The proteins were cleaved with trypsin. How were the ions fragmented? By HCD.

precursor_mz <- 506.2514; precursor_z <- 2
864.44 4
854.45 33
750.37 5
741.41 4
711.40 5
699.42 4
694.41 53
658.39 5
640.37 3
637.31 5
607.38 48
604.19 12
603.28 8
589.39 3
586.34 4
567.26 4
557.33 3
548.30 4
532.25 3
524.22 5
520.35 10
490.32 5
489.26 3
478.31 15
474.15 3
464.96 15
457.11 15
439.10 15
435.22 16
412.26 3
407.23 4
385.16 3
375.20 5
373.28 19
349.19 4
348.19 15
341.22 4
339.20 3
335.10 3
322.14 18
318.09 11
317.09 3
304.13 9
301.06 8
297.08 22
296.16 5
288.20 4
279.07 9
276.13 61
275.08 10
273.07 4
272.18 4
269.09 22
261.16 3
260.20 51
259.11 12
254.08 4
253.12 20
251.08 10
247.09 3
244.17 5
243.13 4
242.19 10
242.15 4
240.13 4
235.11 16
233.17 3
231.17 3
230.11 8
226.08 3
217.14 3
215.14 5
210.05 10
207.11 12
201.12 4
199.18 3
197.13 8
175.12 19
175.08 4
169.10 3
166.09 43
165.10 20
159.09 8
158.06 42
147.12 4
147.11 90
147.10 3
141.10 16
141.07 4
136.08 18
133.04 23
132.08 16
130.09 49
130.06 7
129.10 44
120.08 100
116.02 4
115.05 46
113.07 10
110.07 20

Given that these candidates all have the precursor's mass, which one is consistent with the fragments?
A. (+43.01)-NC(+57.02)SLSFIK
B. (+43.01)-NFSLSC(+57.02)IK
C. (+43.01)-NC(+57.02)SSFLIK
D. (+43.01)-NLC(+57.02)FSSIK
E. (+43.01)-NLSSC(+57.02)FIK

The answer is C. Ion matches (b and y): 7 for A, 4 for B, 9 for C, 4 for D and 4 for E.

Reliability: firm
Annotation:
| m/z | ion |
|---|---|
| 120.08 | imm F |
| 129.10 | y1-H2O |
| 130.06 | a1 |
| 130.09 | y1-NH3 |
| 133.04 | imm C(cam) |
| 147.11 | y1 |
| 158.06 | b1 |
| 242.19 | y2-H2O |
| 260.20 | y2 |
| 301.06 | b2-NH3 |
| 304.13 | int(SSF-H2O) |
| 317.09 | int(C(+57.02)SS-H2O) |
| 318.09 | b2 |
| 322.14 | int(SSF) |
| 335.10 | int(C(+57.02)SS) |
| 348.19 | int(SFL) |
| 373.28 | y3 |
| 435.22 | int(SSFL) |
| 520.35 | y4 |
| 607.38 | y5 |
| 694.41 | y6 |
| 854.45 | y7 |